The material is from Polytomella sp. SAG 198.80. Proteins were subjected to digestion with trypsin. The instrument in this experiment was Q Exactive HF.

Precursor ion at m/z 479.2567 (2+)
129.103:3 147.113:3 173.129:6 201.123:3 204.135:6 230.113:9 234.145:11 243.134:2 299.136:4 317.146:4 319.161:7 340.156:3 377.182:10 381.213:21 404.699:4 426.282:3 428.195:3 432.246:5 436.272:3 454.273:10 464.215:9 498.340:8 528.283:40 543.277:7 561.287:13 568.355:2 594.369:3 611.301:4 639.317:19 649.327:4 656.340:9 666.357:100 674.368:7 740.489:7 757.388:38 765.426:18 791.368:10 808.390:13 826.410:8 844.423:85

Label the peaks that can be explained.
129.103  y1-H2O
147.113  y1
173.129  a2
201.123  b2
230.113  internal TQ
234.145  y2
299.136  internal STQ-H2O
317.146  internal STQ
377.182  internal TQF
381.213  y3
464.215  internal STQF
528.283  y4
639.317  y5-NH3
656.340  y5
757.388  y6
826.410  y7-H2O
844.423  y7

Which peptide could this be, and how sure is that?
1) LSTQFFSK (confidence 99%)

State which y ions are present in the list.
y1, y2, y3, y4, y5, y6 and y7.

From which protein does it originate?
Uncharacterized protein (PPAR00522_LOCUS21113, A0A7S0VJV3, Polytomella parva), residues 36 to 43.

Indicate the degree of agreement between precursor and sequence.
The mass error is +2.2 ppm, as the calculated m/z is 479.2556.

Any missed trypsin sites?
No site was missed.